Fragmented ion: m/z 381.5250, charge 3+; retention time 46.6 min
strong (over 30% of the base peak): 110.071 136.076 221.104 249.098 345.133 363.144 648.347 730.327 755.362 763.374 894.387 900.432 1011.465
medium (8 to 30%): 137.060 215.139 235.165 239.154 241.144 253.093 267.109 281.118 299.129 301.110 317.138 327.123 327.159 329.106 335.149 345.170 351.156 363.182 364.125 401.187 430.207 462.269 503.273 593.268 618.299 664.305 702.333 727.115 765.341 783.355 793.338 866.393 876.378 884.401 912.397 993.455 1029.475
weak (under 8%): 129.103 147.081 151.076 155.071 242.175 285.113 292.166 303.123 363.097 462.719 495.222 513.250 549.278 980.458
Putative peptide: IEHDWRSTV (prob. 99%)
Formula: C50H75N15O16
Monoisotopic mass: 1141.5516 Da
Stretches of unproven order: R6-S7
Fragment annotation: 110.071 -> immonium H; 215.139 -> a2; 462.269 -> y4; 462.719 -> b7²⁺; 495.222 -> b4; 513.250 -> b8²⁺; 648.347 -> y5; 763.374 -> y6; 900.432 -> y7; 1011.465 -> y8-H2O; 1029.475 -> y8

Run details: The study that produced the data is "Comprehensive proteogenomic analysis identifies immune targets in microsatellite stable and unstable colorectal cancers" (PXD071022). Organism(s): Homo sapiens. Undigested sample; no protease applied. Recorded on Orbitrap Ascend.